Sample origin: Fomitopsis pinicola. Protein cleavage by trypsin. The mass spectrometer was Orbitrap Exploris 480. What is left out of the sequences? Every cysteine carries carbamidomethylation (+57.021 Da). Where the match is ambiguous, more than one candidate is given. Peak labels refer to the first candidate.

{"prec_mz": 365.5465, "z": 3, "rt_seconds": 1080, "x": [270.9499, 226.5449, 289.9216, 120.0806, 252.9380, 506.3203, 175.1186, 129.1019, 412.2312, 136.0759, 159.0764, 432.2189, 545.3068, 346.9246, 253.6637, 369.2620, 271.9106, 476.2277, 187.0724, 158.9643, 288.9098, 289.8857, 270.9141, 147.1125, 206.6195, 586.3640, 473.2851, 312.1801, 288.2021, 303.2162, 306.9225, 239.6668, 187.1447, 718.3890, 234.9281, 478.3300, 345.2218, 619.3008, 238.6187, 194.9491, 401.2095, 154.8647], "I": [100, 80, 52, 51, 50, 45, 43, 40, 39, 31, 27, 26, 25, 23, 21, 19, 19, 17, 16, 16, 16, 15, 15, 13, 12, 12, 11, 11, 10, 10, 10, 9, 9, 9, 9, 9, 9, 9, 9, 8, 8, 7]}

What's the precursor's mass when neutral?
Taking the proton mass 1.00728 off the m/z and then multiplying by 3 gives 1093.618 Da.

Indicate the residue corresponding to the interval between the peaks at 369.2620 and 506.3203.
The gap equals 137.0583 and corresponds to histidine (H), which has a residue mass of 137.0589.

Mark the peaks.
175.1186	y1 +R
476.2277	y4 +PM(ox)G
238.6187	y4 2+
369.2620	b3 +RLV
506.3203	b4 +H
253.6637	b4 2+
412.2312	y4-CH4SO
206.6195	y4-CH4SO 2+

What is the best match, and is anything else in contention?
1) RLVHLPM(ox)GR, 95%